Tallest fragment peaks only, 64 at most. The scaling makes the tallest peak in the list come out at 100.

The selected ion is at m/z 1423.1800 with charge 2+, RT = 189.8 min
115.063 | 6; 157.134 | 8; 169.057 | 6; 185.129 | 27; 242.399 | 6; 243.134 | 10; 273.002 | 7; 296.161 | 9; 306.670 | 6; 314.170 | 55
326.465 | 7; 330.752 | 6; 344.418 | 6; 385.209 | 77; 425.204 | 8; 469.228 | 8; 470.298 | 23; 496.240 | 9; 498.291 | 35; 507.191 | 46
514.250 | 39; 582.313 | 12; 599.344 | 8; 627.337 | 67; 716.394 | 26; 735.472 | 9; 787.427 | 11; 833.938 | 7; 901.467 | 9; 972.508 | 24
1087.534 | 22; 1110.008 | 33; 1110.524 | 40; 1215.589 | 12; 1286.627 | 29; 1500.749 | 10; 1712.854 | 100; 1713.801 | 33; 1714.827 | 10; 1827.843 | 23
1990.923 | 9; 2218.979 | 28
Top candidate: ALEALEPMYDPDTLAQDANAAQQELK
Match probability: 99%
Other candidates: none close
Molecular formula: C122H193N31O45S
Calculated monoisotopic mass: 2844.3488 Da
Precursor error: -1.2 ppm
Share of listed intensity explained: 72%
Backbone bonds with an ion: 16 of 25
Source protein: General transcription factor 3C polypeptide 3 (GTF3C3, Q9Y5Q9)
Order not shown by the fragments: A1-L2, P7-M8, P11-D12, T13-L14, A21-K26
Labelled peaks: {"1712.854": "y16", "385.209": "b4", "627.337": "b6", "314.170": "b3", "507.191": "internal PMYD", "498.291": "b5", "1110.008": "y20²⁺", "1286.627": "y12", "185.129": "b2", "716.394": "y6", "972.508": "y9", "1827.843": "y17", "470.298": "a5", "1087.534": "y10", "1215.589": "y11", "787.427": "y7", "243.134": "internal LE", "1500.749": "y14", "901.467": "y8", "296.161": "b3-H2O", "1990.923": "y18", "157.134": "a2"}

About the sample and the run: Sample: Homo sapiens. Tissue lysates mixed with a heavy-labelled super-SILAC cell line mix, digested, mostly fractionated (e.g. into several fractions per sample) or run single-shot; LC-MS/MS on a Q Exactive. The sample: strain: MCF7; material: cell line. Protein digestion was performed with trypsin. Fragmented by HCD.